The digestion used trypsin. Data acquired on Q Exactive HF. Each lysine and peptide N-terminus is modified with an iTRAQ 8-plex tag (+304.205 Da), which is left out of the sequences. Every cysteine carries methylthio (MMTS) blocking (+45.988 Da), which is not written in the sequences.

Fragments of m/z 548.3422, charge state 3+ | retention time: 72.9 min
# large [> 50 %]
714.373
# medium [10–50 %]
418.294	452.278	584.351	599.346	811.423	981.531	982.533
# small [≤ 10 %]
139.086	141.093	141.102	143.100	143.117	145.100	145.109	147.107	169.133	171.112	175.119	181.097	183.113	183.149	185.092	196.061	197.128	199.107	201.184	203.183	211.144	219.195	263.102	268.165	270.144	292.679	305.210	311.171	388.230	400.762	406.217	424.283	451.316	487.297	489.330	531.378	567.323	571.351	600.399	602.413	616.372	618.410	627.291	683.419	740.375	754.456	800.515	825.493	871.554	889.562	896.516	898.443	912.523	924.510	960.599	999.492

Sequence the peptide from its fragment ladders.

The precursor ion (m/z 548.3422, charge 3+) has a neutral mass of 1642.005 Da.

For the y series, read from the C-terminus and start from water plus a proton (19.018):
y1 175.119: +156.101 = R
y3 388.230: +213.111 = a gap that fits G + R, or N + V (order open)
y4 487.297: +99.067 = V
y5 584.351: +97.054 = P
y6 683.419: +99.068 = V
y7 754.456: +71.037 = A
y8 825.493: +71.037 = A
y9 912.523: +87.030 = S
Subtracting the last y ion from MH+: 730.49 = a gap of unknown composition

b ladder as read from the N-terminus, with a proton (1.007) as the base:
b1 418.294: +417.287 = L/I with the terminal +304.21
b2 531.378: +113.084 = L/I
b3 618.410: +87.032 = S
b ion 889.562: +271.152 = a gap of unknown composition
b ion 960.599: +71.037 = A

Joining the ladders at b 618.410 and y 912.523: 113.09 = L/I

What the steps support is LLSLSAAVPV(213.111 Da)R; they leave the rest open. Leu and Ile weigh the same, so both are written L.

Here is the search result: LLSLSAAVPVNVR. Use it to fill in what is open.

213.111: NV, 213.111 by calculation
The whole peptide comes to 1642.008 Da, against 1642.005 measured.

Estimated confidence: 99%
Fragment matches: 175.12 -> y1, 388.23 -> y3, 487.30 -> y4, 584.35 -> y5, 292.68 -> y5++, 683.42 -> y6, 754.46 -> y7, 825.49 -> y8, 912.52 -> y9, 418.29 -> b1, 531.38 -> b2, 618.41 -> b3, 889.56 -> b6, 960.60 -> b7, 567.32 -> y5-NH3, 600.40 -> b3-H2O, 800.52 -> b5-H2O, 871.55 -> b6-H2O, 268.17 -> internal-AVP, 311.17 -> internal-PVN, 305.21 -> cleaved tag